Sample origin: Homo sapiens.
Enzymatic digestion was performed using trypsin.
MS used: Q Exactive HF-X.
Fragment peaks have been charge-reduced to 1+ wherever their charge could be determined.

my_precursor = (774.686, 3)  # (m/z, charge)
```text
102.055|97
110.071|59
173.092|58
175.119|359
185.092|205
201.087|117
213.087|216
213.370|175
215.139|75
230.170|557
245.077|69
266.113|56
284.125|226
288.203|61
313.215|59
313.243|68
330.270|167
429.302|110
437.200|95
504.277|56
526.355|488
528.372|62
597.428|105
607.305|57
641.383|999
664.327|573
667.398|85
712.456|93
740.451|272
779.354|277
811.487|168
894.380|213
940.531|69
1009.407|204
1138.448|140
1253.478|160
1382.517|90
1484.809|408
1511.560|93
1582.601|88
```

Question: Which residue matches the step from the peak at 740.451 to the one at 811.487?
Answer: A residue mass of 71.037, that of alanine (A), matches the observed gap of 71.036.

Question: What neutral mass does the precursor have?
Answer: From (m/z − 1.00728) × 3 we get 2321.036 Da.

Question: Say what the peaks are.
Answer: 102.055 is immonium E, 173.092 is internal-AE-28, 175.119 is y1, 185.092 is a2, 201.087 is internal-AE, 213.087 is b2, 230.170 is intact tag, 245.077 is internal-ED, 266.113 is b3-18, 284.125 is b3, 429.302 is internal-AK[TMT6plex], 437.200 is y3, 526.355 is internal-PAK[TMT6plex], 528.372 is internal-AK[TMT6plex]V, 607.305 is y5, 641.383 is b4, 664.327 is y6, 712.456 is a5, 740.451 is b5, 779.354 is y7, 811.487 is b6, 894.380 is y8, 940.531 is b7, 1009.407 is y9, 1138.448 is y10, 1253.478 is y11, 1382.517 is y12, 1511.560 is y13, 1582.601 is y14

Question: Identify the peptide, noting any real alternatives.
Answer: DPAK[TMT6plex]VAEEDEDDDGGIMMR
Match probability: 99%

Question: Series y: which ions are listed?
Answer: y1, y3, y5, y6, y7, y8, y9, y10, y11, y12, y13 and y14.

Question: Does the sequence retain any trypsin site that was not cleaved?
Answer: The number of missed sites is 1: after K4.

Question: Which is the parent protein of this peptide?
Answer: Sodium/hydrogen exchanger 1 (SLC9A1, P19634), residues 747 to 765.

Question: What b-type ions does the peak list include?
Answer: b2, b3, b4, b5, b6 and b7.